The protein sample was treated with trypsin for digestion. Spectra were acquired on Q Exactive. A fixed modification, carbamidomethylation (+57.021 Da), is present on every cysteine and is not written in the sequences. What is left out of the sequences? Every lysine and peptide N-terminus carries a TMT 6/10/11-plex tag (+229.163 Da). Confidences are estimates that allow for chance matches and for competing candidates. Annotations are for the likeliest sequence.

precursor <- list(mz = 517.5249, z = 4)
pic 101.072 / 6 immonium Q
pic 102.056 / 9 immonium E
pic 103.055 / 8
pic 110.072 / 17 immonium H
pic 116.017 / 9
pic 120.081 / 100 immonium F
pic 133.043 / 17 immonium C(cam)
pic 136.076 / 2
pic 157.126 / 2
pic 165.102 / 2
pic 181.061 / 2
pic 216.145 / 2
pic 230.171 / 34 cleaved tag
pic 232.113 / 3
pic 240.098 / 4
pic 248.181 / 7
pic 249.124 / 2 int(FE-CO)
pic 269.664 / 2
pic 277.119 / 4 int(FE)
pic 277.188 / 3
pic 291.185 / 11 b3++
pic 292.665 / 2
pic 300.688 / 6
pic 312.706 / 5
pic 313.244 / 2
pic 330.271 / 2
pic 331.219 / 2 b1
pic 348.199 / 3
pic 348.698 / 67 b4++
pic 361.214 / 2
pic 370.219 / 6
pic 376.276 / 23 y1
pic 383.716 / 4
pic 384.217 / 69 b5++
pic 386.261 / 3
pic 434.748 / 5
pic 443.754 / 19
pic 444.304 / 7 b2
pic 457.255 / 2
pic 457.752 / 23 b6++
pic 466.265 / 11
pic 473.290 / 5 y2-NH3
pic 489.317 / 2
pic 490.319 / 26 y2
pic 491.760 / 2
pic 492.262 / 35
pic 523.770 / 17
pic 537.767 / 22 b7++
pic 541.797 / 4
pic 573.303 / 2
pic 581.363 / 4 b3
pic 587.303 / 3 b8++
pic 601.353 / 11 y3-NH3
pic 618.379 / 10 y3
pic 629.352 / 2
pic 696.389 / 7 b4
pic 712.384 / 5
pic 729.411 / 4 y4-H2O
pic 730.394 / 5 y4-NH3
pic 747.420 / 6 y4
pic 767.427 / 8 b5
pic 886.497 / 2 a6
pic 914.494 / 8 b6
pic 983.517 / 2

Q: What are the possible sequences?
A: TLHDAFCVFEQNK (0.99)